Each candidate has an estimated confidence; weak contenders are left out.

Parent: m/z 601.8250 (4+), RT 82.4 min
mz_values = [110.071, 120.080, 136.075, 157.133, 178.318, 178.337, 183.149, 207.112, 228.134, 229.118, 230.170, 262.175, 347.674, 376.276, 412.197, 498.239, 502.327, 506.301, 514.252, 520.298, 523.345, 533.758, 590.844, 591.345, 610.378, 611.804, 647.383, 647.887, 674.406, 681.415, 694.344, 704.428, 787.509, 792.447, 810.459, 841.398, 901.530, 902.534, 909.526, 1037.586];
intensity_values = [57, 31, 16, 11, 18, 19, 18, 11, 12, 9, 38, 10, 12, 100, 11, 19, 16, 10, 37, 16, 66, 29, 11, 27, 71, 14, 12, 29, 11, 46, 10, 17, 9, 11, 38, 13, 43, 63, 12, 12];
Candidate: LAPITSDPTEATAVGAVEASFK(tmt) (90%)
Monoisotopic mass: 2403.2736 Da
Backbone bonds with an ion: 7 of 21
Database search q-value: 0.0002
Protein match: Pyruvate kinase PKM (PKM, P14618)
Protein's organism: Homo sapiens
Peak labels: y1 376.276; y3 610.378; y2 523.345; y4 681.415; y5 810.459; tag ion 230.170; int PITSD 514.252; imm. F 120.080; y8 1037.586; y6 909.526; int AVG 228.134; y5-H2O 792.447; a2 157.133; y2^2+ 262.175; int VE 229.118

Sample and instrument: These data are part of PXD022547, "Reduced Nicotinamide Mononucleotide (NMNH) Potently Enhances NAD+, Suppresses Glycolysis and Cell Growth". This sample is of Homo sapiens origin. Conditions of this sample: material: cultured cells. Digest: trypsin. The peptide ions were fragmented by HCD; the mass spectrometer was Orbitrap Fusion Lumos.